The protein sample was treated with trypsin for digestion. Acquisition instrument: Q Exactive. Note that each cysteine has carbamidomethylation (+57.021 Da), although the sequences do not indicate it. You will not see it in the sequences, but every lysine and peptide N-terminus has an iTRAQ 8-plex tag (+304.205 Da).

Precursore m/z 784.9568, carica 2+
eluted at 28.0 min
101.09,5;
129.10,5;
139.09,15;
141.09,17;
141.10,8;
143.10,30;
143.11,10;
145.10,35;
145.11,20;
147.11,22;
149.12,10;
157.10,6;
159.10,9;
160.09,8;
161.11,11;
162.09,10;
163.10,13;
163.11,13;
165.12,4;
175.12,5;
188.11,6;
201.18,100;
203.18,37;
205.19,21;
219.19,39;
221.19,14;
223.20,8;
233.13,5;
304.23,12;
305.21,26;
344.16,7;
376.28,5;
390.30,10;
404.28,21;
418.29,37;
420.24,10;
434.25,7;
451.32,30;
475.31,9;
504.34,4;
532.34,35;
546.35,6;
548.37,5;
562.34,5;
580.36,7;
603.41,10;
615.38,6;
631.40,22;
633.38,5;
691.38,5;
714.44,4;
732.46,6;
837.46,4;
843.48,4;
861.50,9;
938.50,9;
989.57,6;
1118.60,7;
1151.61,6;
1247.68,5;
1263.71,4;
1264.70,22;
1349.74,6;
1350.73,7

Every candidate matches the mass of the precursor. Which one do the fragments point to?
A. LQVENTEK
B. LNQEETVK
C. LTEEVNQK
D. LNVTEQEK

Option D. Matched ions (b and y): 7 for A, 5 for B, 4 for C and 12 for D.

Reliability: almost certain
Peaks accounted for:
305.21 cleaved tag
390.30 a1
418.29 b1
451.32 y1
504.34 a2
532.34 b2
562.34 y2-H2O
580.36 y2
603.41 a3
631.40 b3
691.38 y3-NH3
714.44 b4-H2O
732.46 b4
837.46 y4
843.48 b5-H2O
861.50 b5
938.50 y5
989.57 b6
1118.60 b7
1151.61 y7